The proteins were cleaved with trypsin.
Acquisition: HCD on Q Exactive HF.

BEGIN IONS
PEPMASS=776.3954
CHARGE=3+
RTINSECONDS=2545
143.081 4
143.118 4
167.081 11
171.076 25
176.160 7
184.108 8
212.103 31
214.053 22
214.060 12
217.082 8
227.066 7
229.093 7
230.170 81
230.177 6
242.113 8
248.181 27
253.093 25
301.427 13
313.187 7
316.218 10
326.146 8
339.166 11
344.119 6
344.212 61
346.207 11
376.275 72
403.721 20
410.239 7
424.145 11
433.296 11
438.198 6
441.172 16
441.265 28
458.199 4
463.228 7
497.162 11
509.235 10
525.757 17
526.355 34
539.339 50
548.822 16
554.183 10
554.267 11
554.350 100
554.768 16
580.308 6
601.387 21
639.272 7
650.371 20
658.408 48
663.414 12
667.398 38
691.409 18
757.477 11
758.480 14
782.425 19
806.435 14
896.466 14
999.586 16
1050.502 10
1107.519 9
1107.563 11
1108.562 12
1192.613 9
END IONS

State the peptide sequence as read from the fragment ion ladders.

For precursor m/z 776.3954 and charge 3+: neutral mass 2326.164 Da.

y ladder, read from the C-terminal end, beginning with water plus a proton (19.018):
y1 376.275: +357.257 = K(+229.16)
y2 539.339: +163.064 = Y
y3 667.398: +128.059 = Q
y4 782.425: +115.027 = D
y5 896.466: +114.041 = N
y7 1107.563: +211.097 = possibly N + P
Remainder from the last y ion to MH+: 1219.61 = a gap that this step does not resolve

b series, reading in from the N-terminus, initial value a proton (1.007):
b1 344.212: +343.205 = N with the terminal +229.16
b2 441.265: +97.053 = P
b3 554.350: +113.085 = L/I
b4 691.409: +137.059 = H
b5 806.435: +115.026 = a gap consistent with D
b7 1050.502: +244.067 = possibly D + E
b8 1107.519: +57.017 = G

Across the two ladders, b 1107.519 to the complement of y 1107.563: 113.10 = L/I

From these steps alone: (tmt)-NPLH[115.026 Da][244.067 Da]GL[211.097 Da]NDQYK(tmt). Leu and Ile weigh the same, so both are written L.

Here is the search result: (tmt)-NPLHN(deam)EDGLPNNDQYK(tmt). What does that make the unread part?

115.026 Da is N(deam), whose residues add up to 115.027.
244.067 Da is ED, whose residues add up to 244.070.
211.097 Da is PN, whose residues add up to 211.096.
Peptide mass: 2326.160 Da (calculated).

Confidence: confident, 99%
Interpreted peaks:
184.108,int PN-CO
212.103,int PN
229.093,int NN
230.170,cleaved tag
253.093,int HN(deam)
316.218,a1+
326.146,int PNN
344.119,int NND
344.212,b1+
346.207,b4++
376.275,y1+
403.721,b5++
441.172,int PNND
441.265,b2+
463.228,int PLHN(deam)
497.162,int HN(deam)ED
525.757,b7++
526.355,a3+
539.339,y2+
554.267,b8++
554.350,b3+
650.371,y3-NH3+
663.414,a4+
667.398,y3+
691.409,b4+
782.425,y4+
806.435,b5+
896.466,y5+
1050.502,b7+
1107.519,b8+
1107.563,y7+
1108.562,y7+ M+1